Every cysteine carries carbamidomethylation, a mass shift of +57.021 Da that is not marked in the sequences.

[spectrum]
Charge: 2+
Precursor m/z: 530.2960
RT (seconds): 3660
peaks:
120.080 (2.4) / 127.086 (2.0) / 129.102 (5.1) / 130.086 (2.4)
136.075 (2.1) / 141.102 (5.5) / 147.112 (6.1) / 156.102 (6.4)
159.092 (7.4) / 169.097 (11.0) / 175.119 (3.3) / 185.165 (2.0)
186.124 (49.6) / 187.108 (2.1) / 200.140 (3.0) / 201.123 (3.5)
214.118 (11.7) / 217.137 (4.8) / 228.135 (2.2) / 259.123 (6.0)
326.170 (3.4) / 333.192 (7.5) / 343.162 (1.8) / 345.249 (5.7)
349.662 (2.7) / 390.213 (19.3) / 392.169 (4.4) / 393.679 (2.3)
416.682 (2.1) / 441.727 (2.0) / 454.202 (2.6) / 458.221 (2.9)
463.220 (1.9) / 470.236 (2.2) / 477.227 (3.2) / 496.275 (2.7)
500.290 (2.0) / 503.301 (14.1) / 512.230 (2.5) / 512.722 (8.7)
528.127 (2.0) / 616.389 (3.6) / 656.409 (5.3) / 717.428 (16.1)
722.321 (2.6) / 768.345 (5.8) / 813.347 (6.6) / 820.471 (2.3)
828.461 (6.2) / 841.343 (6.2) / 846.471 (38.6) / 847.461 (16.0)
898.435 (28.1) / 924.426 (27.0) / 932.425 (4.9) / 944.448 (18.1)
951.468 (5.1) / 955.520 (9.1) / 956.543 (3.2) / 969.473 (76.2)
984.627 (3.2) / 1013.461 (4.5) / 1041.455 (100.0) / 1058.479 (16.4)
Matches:
- NVETILGWK: confident, 99%
PTMs: none
Formula: C49H78N12O14
Mass error: +1.3 ppm
Explained intensity: 29%
Bond coverage: 6 of 8
Protein: Aconitate hydratase (PF3D7_1342100, Q8IDR8)
Neutral mass: 1058.577 Da
Fragment annotation: y1-H2O at 129.102, y1-NH3 at 130.086, y1 at 147.112, Imm-W at 159.092, a2 at 186.124, b2 at 214.118, y2 at 333.192, b3 at 343.162, y3 at 390.213, y4 at 503.301, y6 at 717.428, y7-H2O at 828.461, y7 at 846.471

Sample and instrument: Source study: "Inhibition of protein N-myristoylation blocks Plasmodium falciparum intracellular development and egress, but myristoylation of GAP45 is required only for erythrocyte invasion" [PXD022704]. Source species: Plasmodium falciparum 3D7. Conditions of this sample: strain: 3D7; material: schizont-stage parasites (saponin-lysed infected erythrocytes); treatment: vehicle (DMSO); time: 11 hours labelling, 34 to 45 hours post-invasion; medium: RPMI 1640 with Albumax II; extract: YnMyr-labelled proteins, neutravidin enriched. The peptides result from digestion with trypsin. Mass spectrometer used: Q Exactive.